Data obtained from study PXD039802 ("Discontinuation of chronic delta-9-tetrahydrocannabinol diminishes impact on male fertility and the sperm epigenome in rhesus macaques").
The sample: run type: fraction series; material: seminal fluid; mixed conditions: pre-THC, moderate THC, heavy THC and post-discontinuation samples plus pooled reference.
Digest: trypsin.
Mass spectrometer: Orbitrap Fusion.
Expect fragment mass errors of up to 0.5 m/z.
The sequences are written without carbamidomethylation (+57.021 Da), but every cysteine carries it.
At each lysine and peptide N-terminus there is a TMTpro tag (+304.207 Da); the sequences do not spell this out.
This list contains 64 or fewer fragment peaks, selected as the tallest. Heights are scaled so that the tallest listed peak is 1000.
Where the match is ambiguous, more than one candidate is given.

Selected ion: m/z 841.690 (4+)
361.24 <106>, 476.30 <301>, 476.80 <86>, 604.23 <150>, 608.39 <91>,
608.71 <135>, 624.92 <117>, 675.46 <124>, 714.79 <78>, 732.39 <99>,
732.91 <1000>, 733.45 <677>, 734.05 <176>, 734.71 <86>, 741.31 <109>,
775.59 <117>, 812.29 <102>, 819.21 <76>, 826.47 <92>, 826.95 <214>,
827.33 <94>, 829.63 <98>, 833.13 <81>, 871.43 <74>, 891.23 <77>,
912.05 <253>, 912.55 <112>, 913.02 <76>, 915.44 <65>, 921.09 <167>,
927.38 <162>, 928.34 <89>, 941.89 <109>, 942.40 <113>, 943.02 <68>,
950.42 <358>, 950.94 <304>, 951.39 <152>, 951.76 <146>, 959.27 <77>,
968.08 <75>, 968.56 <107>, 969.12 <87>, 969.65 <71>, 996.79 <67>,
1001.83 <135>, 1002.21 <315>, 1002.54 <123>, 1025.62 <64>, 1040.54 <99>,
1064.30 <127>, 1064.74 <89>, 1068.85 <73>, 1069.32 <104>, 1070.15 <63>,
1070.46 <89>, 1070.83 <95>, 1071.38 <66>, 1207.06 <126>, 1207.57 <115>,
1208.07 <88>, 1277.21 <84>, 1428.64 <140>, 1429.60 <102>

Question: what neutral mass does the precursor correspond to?
3362.731 Da; that is (m/z − 1.00728) times 4.

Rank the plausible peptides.
TKIPSITDPNFINNCLDAHNEWR
Match probability: 0.99

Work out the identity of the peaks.
361.24 [y2] | 476.30 [b3++] | 604.23 [y4] | 624.92 [b6++] | 675.46 [b7++] | 714.79 [y11++] | 732.91 [b8++] | 741.31 [y5] | 812.29 [y6] | 912.05 [b11++] | 921.09 [b19+++] | 927.38 [y7] | 928.34 [y7 M+1] | 950.42 [y15++] | 968.56 [b12++] | 1002.21 [b21+++] | 1025.62 [b13++] | 1040.54 [y8] | 1207.06 [y20++] | 1428.64 [y11] | 1429.60 [y11 M+1]